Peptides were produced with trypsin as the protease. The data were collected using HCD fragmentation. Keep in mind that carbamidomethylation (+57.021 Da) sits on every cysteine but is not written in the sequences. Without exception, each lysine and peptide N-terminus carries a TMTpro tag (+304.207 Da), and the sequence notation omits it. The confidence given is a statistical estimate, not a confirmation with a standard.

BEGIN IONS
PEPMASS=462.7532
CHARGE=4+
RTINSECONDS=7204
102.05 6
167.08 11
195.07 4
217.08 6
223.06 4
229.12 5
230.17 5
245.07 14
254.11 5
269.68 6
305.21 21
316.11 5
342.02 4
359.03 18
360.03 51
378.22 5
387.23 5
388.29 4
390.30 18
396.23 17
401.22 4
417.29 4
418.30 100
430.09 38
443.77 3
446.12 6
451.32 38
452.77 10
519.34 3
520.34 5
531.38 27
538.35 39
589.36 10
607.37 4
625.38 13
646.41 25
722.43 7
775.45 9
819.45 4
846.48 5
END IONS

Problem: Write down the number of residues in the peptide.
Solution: 11 residues in total.

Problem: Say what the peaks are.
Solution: y1 +K 451.32; y2 +S 538.35; y2²⁺ 269.68; y3 +S 625.38; y4 +P 722.43; b1 +L 418.30; b2 +L 531.38; b3 +D 646.41; b4 +E 775.45; b5 +A 846.48; y2-H2O 520.34; y3-H2O 607.37; y5-H3PO4²⁺ 396.23; y6-H3PO4²⁺ 452.77; a1 390.30; internal DE-CO 217.08; internal LD 229.12; internal DE 245.07; internal DEA 316.11; E immonium 102.05; intact tag 305.21

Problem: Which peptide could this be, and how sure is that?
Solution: LLDEALS[Phospho]PSSK - firm

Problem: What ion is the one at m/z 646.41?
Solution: Assignment for m/z 646.41: b3, i.e. the first 3 residues (LLD), charge 1+.

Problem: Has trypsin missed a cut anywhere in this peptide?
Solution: Zero missed sites.